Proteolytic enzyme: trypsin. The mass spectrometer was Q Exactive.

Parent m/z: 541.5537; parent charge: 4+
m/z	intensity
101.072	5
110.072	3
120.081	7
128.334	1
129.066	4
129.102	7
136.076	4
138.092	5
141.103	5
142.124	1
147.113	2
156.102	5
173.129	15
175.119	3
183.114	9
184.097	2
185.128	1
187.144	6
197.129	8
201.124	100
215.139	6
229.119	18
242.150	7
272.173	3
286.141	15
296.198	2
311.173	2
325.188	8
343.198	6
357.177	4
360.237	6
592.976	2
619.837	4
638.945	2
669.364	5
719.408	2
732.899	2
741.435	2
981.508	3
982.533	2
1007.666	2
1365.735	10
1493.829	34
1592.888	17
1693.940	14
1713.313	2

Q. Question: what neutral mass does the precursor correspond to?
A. The value is 2162.186 Da, the product of (m/z − 1.00728) and 4.

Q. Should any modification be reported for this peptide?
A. Nope.

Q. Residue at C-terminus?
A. It is lysine (K).

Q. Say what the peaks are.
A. 147.113 is y1, 360.237 is y3, 981.508 is y8, 619.837 is y10++, 669.364 is y11++, 1493.829 is y13, 1592.888 is y14, 1693.940 is y15, 229.119 is b2, 286.141 is b3, 357.177 is b4, 129.102 is y1-H2O, 201.124 is a2, 101.072 is internal GA-CO, 129.066 is internal GA, 185.128 is internal AL, 187.144 is internal LT-CO, 197.129 is internal LT-H2O, 215.139 is internal LT, 242.150 is internal LGA, 343.198 is internal GALT, 120.081 is F immonium

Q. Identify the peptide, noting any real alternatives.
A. DLGALTVGVVTRPFTFEGRK (99%)

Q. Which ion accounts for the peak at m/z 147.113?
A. For m/z 147.113, the assignment is y1: the last residue (K), charge 1+.